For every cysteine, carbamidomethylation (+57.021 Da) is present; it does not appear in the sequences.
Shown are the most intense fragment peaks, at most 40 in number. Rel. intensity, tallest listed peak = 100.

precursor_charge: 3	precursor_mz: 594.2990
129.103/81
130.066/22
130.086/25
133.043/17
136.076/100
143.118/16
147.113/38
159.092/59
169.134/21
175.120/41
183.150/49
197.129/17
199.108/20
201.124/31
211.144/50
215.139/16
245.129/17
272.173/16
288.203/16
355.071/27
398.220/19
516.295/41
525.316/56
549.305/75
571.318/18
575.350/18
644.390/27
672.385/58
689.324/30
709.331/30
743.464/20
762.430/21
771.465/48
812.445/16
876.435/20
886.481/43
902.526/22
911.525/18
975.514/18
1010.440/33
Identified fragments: 147.113 y1 +K; 549.305 y5; 709.331 y6 +C; 1010.440 y8 +DW; 525.316 b4; 672.385 b5 +F; 886.481 b7 +VD; 129.103 y1-H2O; 130.086 y1-NH3; 644.390 a5; 133.043 immonium C(cam); 159.092 immonium W
Assignment: [Delta:H(2)C(2)]-RTIQFVDWCPTGFK, 75%; something else, 25%

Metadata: The study's record names Homo sapiens and Mus musculus. Sample conditions: strain: hiPSC-derived induced neurons; material: induced neurons; time: 3 weeks; extract: postsynaptic density fraction. The digest was prepared with trypsin. Mass spectrometer: Q Exactive. Fragmentation method: HCD.